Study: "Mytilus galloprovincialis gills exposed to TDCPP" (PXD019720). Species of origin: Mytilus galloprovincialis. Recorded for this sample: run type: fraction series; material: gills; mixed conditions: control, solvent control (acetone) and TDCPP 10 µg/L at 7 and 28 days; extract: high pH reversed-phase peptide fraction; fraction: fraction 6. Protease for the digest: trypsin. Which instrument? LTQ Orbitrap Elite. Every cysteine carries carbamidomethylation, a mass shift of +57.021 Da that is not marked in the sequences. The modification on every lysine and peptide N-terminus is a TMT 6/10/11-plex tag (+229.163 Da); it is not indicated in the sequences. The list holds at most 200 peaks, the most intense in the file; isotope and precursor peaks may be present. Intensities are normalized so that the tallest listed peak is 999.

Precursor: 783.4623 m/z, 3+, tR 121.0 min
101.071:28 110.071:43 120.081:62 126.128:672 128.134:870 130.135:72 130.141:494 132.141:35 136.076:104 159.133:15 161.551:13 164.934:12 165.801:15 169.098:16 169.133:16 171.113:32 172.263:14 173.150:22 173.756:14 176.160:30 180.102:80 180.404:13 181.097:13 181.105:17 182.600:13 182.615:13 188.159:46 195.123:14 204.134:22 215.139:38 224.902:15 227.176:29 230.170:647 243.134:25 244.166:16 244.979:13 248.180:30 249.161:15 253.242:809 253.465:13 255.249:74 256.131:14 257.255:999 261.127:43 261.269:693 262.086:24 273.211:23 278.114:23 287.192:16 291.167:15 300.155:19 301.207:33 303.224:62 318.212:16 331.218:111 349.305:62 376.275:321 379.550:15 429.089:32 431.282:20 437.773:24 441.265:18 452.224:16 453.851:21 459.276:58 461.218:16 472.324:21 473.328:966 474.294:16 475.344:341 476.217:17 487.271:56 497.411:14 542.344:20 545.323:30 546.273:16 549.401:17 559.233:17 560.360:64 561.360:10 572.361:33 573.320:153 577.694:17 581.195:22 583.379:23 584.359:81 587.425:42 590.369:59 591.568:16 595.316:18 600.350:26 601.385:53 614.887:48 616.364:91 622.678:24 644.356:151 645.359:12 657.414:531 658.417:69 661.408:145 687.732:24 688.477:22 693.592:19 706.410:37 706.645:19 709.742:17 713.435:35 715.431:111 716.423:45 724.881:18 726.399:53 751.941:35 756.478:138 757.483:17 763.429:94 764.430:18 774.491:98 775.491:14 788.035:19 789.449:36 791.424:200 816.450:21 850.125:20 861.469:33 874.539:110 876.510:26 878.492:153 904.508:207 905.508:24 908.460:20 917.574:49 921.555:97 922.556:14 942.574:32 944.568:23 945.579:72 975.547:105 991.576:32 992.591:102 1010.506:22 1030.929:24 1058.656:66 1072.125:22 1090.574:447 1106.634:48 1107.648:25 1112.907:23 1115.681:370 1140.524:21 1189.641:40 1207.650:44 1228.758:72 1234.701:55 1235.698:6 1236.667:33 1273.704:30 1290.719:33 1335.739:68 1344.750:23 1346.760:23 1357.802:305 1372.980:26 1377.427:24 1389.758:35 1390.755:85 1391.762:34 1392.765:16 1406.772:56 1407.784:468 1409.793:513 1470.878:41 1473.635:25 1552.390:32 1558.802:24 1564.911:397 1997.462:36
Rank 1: KTGEALGIELYNQPK
Assignment confidence: 99%
Close rivals: none
Share of listed intensity explained: 36%
Cleavages seen: 13 of 14
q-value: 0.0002
Neutral mass: 2347.365 Da
Assigned peaks: 101.071 -> immonium Q, 126.128 -> tag reporter, 128.134 -> tag reporter, 130.135 -> tag reporter, 130.141 -> tag reporter, 136.076 -> immonium Y, 230.170 -> whole tag, 300.155 -> internal-GIE, 376.275 -> y1, 437.773 -> b4^2, 473.328 -> y2, 583.379 -> y3-18, 584.359 -> y3-17, 587.425 -> b1, 601.385 -> y3, 614.887 -> b8^2, 688.477 -> b2, 715.431 -> y4, 861.469 -> y5-17, 874.539 -> b4, 878.492 -> y5, 945.579 -> b5, 991.576 -> y6, 1058.656 -> b6, 1115.681 -> b7, 1228.758 -> b8, 1273.704 -> y9-17, 1290.719 -> y9, 1357.802 -> b9, 1470.878 -> b10
Apparently also in the isolation window: TQNAFLADVK/2 at m/z 782.96, with 459.276 -> b2, 475.344 -> y2, 573.320 -> b3, 590.369 -> y3, 644.356 -> b4, 661.408 -> y4, 774.491 -> y5, 791.424 -> b5, 904.508 -> b6, 921.555 -> y6, 975.547 -> b7, 992.591 -> y7, 1090.574 -> b8, 1106.634 -> y8, 1189.641 -> b9, 1234.701 -> y9